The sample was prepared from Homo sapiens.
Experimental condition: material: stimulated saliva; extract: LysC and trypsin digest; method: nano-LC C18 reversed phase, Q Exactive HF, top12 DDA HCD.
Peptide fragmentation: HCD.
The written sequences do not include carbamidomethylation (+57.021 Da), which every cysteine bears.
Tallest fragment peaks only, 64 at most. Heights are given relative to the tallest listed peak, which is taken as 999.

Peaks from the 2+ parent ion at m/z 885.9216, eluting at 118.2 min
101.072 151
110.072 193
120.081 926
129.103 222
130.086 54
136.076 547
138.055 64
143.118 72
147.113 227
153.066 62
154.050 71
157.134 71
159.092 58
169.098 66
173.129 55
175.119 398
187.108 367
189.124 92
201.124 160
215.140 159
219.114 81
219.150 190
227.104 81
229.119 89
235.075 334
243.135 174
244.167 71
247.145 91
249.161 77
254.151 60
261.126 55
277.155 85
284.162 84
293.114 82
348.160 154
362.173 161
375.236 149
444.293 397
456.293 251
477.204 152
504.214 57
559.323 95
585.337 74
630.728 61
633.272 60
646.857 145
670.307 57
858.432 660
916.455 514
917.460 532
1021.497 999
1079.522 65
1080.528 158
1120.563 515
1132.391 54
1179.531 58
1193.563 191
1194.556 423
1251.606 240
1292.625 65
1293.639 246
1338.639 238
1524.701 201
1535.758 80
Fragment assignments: 175.119 [y1 +R] | 456.293 [y4 +PLA] | 585.337 [y5 +E] | 858.432 [y8 +GSE] | 1021.497 [y9 +Y] | 1120.563 [y10 +V] | 1251.606 [y11 +M] | 1338.639 [y12 +S] | 1524.701 [y14 +DA] | 247.145 [b2 +FV] | 362.173 [b3 +D] | 633.272 [b6-18] | 219.150 [a2] | 227.104 [internal-EP] | 120.081 [immonium F] | 136.076 [immonium Y]
Leading candidate: FVDASMVYGSEEPLAR (confidence 99%)
Modified residues: none
Chemical formula: C78H119N19O26S
Precursor mass error: -0.4 ppm
Matched intensity: 45%
Order not fixed by the main ion series: F1-V2, G9-E11, P13-A15